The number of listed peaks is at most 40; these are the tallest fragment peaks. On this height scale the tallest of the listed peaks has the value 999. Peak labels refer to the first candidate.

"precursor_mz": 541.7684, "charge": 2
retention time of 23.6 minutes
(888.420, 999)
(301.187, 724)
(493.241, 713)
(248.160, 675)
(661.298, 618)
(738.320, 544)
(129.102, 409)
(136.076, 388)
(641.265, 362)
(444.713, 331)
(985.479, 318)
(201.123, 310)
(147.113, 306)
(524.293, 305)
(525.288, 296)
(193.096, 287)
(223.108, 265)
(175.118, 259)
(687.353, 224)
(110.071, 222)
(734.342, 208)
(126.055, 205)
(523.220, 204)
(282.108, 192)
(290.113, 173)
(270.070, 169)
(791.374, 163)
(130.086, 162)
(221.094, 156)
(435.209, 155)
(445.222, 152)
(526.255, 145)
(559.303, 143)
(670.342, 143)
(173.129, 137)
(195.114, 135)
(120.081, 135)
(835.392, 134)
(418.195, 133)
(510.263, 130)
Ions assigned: 888.420: y8 | 493.241: y9++ | 248.160: y2 | 129.102: y1-H2O | 641.265: int PGSHFD | 444.713: y8++ | 985.479: y9 | 147.113: y1 | 110.071: immonium H | 734.342: y6 | 791.374: y7 | 130.086: y1-NH3 | 195.114: b2 | 120.081: immonium F | 418.195: b8++ | 510.263: y4
Best hit: PPPGSHFDTK, 0.99
Theoretical neutral mass: 1081.5193 Da | Precursor mass error: +2.8 ppm | Bonds covered: 7 of 9 | Measured neutral mass: 1081.522 Da | Cleavage: one end was not made by the enzyme

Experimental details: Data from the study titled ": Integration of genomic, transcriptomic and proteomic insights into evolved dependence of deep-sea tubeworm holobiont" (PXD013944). Protease: trypsin. Measured on LTQ Orbitrap.